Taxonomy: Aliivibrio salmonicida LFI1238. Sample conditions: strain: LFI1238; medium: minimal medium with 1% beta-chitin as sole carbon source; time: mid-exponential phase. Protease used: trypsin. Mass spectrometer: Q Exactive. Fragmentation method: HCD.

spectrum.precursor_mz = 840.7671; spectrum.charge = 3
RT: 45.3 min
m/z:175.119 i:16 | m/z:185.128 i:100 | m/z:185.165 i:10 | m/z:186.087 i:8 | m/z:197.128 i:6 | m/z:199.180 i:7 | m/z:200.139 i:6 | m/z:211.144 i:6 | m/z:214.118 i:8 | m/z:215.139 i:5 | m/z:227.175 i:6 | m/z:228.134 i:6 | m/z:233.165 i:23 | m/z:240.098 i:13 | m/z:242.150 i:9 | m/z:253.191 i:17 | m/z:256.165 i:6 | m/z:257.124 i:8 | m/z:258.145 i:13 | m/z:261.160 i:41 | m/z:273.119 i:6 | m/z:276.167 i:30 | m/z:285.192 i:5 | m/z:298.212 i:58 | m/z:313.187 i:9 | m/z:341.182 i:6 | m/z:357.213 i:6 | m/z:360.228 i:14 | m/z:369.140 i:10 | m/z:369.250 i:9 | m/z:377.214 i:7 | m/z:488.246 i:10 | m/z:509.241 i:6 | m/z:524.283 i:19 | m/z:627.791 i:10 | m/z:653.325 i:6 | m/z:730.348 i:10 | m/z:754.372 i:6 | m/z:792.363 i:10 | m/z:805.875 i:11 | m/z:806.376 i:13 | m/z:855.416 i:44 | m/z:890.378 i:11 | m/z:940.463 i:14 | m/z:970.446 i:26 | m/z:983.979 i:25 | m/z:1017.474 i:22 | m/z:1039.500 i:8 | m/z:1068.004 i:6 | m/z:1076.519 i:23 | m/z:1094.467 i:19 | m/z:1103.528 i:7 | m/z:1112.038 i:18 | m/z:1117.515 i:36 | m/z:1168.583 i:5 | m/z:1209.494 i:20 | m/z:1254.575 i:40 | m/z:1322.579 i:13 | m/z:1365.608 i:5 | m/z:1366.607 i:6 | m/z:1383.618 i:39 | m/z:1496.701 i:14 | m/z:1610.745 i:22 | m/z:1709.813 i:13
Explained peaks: 175.119 y1 +R, 276.167 y2 +T, 377.214 y3 +T, 524.283 y4 +F, 653.325 y5 +E, 754.372 y6 +T, 855.416 y7 +T, 970.446 y8 +D, 1117.515 y9 +F, 1254.575 y10 +H, 627.791 y10^2, 1383.618 y11 +E, 1496.701 y12 +I, 1610.745 y13 +N, 805.875 y13^2, 1709.813 y14 +V, 940.463 y16^2 +GI, 983.979 y17^2 +S, 1076.519 y19^2 +GQ, 1112.038 y20^2 +A, 1168.583 y21^2 +L, 185.128 b2 +AL, 298.212 b3 +L, 369.250 b4 +A, 1365.608 y11-H2O, 1039.500 y18-NH3^2, 1068.004 y19-NH3^2, 1103.528 y20-NH3^2, 186.087 internal GQ, 199.180 internal LL-CO, 200.139 internal NI-CO, 214.118 internal VN, 227.175 internal LL, 228.134 internal NI, 242.150 internal LAG, 257.124 internal AGQ, 258.145 internal SGI, 273.119 internal GQS, 357.213 internal SGIV, 806.376 y13^2 iso1, 1366.607 y11-H2O iso1
Peptide call: ALLAGQSGIVNIEHFDTTEFTTR
Confidence: 99%
PTMs: none | Precursor mass error: +5.5 ppm | Bonds covered: 19 of 22 | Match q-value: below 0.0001 | Organism: Aliivibrio salmonicida | Precursor neutral mass: 2519.279 Da | Order taken from the database: A1-L2, G5-Q6, G8-I9
Probable second peptide in the scan: LFVIDGFC[+57.0215]GANPDTR, charge 2, m/z 841.40; its peaks: 261.160 b2, 360.228 b3, 488.246 y4, 730.348 y7, 890.378 y8, 1094.467 y10, 1209.494 y11, 1322.579 y12